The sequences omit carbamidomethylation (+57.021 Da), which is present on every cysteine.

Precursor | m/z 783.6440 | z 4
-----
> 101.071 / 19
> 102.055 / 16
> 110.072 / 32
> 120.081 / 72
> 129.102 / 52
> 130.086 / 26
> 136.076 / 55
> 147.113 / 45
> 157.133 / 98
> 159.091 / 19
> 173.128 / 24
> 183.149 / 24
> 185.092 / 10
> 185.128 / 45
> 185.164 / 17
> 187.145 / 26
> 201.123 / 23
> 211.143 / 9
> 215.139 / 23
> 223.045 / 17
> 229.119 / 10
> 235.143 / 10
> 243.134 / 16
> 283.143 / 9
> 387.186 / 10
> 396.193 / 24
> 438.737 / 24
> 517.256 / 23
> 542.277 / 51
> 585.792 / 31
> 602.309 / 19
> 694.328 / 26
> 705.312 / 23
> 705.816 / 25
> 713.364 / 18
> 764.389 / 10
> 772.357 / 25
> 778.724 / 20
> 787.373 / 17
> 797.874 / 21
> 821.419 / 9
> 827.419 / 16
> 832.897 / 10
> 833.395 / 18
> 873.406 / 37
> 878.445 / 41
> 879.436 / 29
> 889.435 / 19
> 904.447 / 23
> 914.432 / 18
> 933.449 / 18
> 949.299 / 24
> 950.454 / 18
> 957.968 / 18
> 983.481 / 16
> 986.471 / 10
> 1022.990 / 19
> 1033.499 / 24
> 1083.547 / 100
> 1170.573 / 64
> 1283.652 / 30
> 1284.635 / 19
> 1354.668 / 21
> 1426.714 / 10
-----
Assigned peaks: y9 = 986.471, y13 = 1354.668, y14++ = 713.364, y16++ = 827.419, y18++ = 914.432, y19++ = 957.968, b2 = 185.128, b8 = 821.419, b9 = 878.445, b18++ = 889.435, a2 = 157.133, int SDLA = 387.186, imm Q = 101.071, imm E = 102.055, imm H = 110.072
Call: AIPRNPDGGPLESSSDLAALSPLTSSGHQEQ [0.90]
Chemical formula: C131H211N39O50; Calculated monoisotopic mass: 3130.5167 Da; Mass error: +9.6 ppm; Bond coverage: 9 of 30; Organism: Homo sapiens; Observed mass: 3130.547 Da

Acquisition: organism=Homo sapiens. Fragmentation type: HCD.